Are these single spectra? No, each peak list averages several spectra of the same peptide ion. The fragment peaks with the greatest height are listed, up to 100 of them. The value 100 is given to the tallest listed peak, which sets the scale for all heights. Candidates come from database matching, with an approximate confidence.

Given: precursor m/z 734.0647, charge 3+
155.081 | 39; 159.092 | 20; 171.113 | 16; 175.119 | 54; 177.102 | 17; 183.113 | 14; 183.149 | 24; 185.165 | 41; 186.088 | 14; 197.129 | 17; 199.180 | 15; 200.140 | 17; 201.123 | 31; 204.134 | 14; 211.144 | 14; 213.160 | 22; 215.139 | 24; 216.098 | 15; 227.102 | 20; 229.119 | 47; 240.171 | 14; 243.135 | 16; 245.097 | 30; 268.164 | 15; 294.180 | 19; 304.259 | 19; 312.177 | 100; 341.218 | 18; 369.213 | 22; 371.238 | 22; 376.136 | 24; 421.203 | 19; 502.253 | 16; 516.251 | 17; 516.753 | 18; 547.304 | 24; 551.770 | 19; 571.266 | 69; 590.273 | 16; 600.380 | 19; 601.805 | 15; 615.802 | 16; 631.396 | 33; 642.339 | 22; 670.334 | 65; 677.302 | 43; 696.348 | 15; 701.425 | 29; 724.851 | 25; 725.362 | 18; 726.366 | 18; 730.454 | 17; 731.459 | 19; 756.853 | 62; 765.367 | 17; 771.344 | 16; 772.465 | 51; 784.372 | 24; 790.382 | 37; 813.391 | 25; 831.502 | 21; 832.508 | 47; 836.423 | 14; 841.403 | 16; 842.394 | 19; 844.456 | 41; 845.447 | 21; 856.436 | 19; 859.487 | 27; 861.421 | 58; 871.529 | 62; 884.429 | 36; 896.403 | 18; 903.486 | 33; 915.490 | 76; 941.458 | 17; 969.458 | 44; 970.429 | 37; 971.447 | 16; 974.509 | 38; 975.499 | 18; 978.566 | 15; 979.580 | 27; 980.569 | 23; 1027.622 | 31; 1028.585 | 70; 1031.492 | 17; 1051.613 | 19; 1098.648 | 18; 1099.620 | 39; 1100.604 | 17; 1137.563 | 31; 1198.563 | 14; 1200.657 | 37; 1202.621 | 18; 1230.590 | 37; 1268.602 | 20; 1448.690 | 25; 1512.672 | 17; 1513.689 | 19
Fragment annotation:
* 701.425 = y6
* 772.465 = y7 +A
* 871.529 = y8 +V
* 1027.622 = y10 +GV
* 1098.648 = y11 +A
* 978.566 = y18++
* 771.344 = b6
* 884.429 = b7 +L
* 1031.492 = b8 +F
* 516.251 = b8++
* 551.770 = b9++ +A
* 1230.590 = b11 +AG
* 615.802 = b11++
* 856.436 = a7
* 1100.604 = precursor++
* 516.753 = b8++ isotope
Putative IDs:
* EDRLPC(+57.02)LFAAGVVADNILVK	firm, 99%
Modifications: carbamidomethylation on C6; Matched intensity: 15%; Backbone bonds with an ion: 10 of 19; Taxon: Escherichia coli

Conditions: In terms of species, the sample is from Escherichia coli. The fragmentation method was HCD.